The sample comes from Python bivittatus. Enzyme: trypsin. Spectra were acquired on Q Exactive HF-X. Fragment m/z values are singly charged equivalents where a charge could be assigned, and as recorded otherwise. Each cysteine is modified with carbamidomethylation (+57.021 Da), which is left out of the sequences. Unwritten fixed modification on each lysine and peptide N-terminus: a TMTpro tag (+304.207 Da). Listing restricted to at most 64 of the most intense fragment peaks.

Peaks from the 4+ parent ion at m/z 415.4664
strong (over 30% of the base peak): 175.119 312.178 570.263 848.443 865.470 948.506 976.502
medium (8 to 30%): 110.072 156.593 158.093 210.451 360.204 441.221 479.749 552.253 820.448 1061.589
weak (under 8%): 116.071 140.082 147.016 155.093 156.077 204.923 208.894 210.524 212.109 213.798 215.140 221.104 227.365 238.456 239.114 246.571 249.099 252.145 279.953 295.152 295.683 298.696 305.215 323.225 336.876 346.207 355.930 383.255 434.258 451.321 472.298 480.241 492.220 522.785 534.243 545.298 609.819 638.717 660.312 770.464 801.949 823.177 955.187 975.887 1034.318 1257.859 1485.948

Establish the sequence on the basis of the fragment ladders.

The precursor appears at m/z 415.4664 with charge 4+; its neutral mass is 1657.836 Da.

y ladder from the C-terminus, baseline water + proton = 19.018:
y1 175.119: +156.101 = R
y2 312.178: +137.059 = H
y3 441.221: +129.043 = E
y4 570.263: +129.042 = E
Going from the last y ion to the whole peptide (MH+): 1088.58 = a gap that this step does not resolve

b-ion ladder, read starting at the N-terminus, from a single proton (1.007):
b1 434.258: +433.251 = E with the terminal +304.21
b(n) 848.443: +414.185 = a gap that this step does not resolve
b(n) 976.502: +128.059 = Q

Joining the ladders at b 976.502 and y 570.263: 113.09 = L/I

Reading, N- to C-terminus: E<414.185>QLEEHR (unresolved stretches are given as masses). I and L are not distinguished.

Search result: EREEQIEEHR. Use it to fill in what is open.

REE weighs 414.186, for the gap of 414.185.
Total: 1657.834 Da calculated, 1657.836 Da from the precursor.

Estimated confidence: 99%
Peak annotations: 110.07 = Imm-H; 156.59 = y2++; 158.09 = y1-NH3; 175.12 = y1; 212.11 = y3-H2O++; 295.15 = y2-NH3; 295.68 = b2++; 305.22 = intact tag; 312.18 = y2; 360.20 = b3++; 434.26 = b1; 441.22 = y3; 479.75 = b5-H2O++; 480.24 = b5-NH3++; 545.30 = b6++; 552.25 = y4-H2O; 570.26 = y4; 609.82 = b7++; 820.45 = a4; 848.44 = b4; 948.51 = a5; 976.50 = b5